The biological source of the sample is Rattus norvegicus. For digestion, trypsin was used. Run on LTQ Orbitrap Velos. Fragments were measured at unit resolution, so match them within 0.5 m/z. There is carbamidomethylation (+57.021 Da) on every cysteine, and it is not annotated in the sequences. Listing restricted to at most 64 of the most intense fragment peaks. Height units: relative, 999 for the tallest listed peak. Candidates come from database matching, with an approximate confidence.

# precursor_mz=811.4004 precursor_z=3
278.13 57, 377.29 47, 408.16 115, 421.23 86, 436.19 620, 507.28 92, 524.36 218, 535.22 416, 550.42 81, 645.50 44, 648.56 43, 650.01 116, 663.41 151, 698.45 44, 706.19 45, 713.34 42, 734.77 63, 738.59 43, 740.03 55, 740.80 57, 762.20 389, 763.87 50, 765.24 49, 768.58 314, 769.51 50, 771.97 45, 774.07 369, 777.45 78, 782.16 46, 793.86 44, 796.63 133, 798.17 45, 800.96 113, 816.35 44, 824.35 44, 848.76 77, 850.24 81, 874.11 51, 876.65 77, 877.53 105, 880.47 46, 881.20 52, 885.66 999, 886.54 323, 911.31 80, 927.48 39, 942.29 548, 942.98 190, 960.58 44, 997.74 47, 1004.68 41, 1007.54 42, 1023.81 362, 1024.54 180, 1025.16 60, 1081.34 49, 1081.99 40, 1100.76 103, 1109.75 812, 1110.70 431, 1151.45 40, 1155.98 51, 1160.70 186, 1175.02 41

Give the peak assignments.
421.23 → y3 +FVR
777.45 → y6 +KID
713.34 → y11^2
762.20 → y12^2 +P
885.66 → y14^2 +CS
942.29 → y15^2 +L
1023.81 → y16^2 +Y
1081.34 → y17^2 +D
1109.75 → y18^2 +G
774.07 → y19^3 +T
550.42 → b5
663.41 → b6 +L
1007.54 → b9 +CSP
796.63 → y13-H2O^2
1100.76 → y18-H2O^2

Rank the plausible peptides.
{"ITGDYLCSPEENIYKIDFVR": "confident, 99%"}

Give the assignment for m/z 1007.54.
The m/z 1007.54 peak is b9, meaning the first 9 residues (ITGDYLCSP), charge 1+.

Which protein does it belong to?
Protein unc-119 homolog A (Unc119, Q62885), residues 71 to 90.

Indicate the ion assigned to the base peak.
The ion y14^2 gives the peak at m/z 885.66; it corresponds to the last 14 residues (CSPEENIYKIDFVR), charge 2+.

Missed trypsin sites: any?
Number missed: 1, directly after K15.